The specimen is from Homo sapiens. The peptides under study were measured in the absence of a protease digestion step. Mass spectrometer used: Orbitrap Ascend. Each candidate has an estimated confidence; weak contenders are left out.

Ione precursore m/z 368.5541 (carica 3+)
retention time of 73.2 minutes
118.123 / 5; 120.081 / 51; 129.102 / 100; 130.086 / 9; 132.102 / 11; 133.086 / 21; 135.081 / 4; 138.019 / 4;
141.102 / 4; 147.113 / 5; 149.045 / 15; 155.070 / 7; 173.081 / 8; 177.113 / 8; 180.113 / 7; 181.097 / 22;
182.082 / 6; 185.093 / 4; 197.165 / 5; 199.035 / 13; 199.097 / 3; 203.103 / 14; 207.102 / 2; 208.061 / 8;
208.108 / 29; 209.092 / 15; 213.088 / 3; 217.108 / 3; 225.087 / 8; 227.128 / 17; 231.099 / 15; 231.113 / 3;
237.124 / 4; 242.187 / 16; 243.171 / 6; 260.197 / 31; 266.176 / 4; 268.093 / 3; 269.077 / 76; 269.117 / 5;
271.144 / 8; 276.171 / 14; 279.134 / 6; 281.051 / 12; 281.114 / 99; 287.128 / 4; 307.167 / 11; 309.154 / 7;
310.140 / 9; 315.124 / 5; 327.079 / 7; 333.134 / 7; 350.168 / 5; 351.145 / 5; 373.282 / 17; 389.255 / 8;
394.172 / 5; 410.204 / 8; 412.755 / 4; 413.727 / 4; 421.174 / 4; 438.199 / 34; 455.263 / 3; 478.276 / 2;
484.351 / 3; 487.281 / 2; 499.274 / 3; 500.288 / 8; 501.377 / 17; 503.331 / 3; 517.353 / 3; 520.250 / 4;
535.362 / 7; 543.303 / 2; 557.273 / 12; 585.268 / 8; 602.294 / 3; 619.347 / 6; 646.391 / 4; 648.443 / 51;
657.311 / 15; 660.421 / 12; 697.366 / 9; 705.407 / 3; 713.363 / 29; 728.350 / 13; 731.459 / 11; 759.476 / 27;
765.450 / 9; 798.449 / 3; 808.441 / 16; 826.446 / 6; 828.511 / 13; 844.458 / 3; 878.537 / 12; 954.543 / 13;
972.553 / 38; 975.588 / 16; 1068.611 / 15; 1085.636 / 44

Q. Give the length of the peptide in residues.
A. 9 residues long.

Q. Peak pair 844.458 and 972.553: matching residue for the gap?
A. Observed difference: 128.095. Matching residue: lysine (K). Residue mass: 128.095.

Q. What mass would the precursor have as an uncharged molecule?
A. 1102.640 Da, i.e. (m/z − 1.00728) × 3.

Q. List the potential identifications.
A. QPTEFKIKL (near certain)

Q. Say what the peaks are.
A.
ion	m/z
imm. F	120.081
y1	132.102
b2-H2O	208.108
b2-NH3	209.092
y2-H2O	242.187
y2-NH3	243.171
y2	260.197
b3-H2O	309.154
b3-NH3	310.140
y3	373.282
int. FKI	389.255
b7-H2O^2+	413.727
b4-H2O	438.199
y4-NH3	484.351
y4	501.377
int. FKIK	517.353
b5-H2O	585.268
y5	648.443
b6-H2O	713.363
y6-H2O	759.476
b7-H2O	826.446
b7	844.458
y7	878.537
b8-H2O	954.543
b8	972.553
y8	975.588

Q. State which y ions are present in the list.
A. y1, y2, y3, y4, y5, y7 and y8.